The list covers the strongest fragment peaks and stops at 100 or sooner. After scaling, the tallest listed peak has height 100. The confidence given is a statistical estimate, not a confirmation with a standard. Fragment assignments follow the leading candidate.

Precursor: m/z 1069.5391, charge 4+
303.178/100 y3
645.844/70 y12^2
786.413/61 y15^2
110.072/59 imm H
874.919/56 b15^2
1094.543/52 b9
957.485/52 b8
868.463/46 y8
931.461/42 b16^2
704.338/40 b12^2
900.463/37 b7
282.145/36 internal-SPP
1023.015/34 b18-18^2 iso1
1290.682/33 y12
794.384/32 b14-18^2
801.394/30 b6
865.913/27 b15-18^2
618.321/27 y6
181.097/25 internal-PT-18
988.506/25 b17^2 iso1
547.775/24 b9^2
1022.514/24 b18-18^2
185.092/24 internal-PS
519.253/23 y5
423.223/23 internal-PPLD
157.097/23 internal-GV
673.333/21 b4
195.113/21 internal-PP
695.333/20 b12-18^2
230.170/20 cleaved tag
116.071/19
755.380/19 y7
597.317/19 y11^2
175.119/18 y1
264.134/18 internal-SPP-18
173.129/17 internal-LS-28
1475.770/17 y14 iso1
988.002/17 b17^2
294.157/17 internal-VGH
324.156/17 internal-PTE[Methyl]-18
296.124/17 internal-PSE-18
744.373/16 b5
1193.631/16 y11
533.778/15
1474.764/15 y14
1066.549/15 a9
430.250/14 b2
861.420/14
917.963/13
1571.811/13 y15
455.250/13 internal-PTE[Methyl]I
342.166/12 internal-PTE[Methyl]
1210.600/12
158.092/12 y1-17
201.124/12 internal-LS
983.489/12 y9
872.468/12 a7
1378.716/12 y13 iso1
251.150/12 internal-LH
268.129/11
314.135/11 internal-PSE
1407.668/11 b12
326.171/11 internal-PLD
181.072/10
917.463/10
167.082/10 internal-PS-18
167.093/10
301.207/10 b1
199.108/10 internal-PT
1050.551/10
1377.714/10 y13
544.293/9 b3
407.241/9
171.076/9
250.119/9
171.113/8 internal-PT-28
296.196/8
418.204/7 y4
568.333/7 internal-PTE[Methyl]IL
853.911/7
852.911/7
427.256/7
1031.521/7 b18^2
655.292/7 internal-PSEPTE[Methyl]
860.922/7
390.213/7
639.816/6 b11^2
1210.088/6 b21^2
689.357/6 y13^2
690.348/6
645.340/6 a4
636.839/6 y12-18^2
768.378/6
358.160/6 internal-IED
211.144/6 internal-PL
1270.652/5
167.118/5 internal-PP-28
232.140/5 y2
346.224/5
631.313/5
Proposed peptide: [TMT6plex]-AENEAGVGHPSEPTE[Methyl]ILSIEDPTSPPSPPLDLHVTDAGR
Conf.: fairly confident
Elemental formula: C182[13C]4H293N48[15N]O66 | Monoisotopic mass: 4274.1182 Da | Error: +2.1 ppm | Cleavages seen: 30 of 38 | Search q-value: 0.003 | Protein: Titin (Ttn, A2ASS6) | Protein's organism: Mus musculus | Precursor neutral mass: 4274.127 Da | Order taken from the database: P10-S11, P13-E15, I19-D21, P22-S24, P29-L30

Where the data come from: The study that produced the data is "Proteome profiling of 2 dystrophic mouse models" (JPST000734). Source organism: Mus musculus. Sample conditions: strain: C57BL/6 background; material: tibialis anterior muscle; health: mixed: healthy and Duchenne muscular dystrophy models; time: 80 weeks of age; multiplexed genotypes: wild type, mdx, mdx52 (3 mice each); fraction: IEF fraction 23. Cleavage enzyme: trypsin. Fragmentation was carried out by HCD, with Q Exactive as the instrument.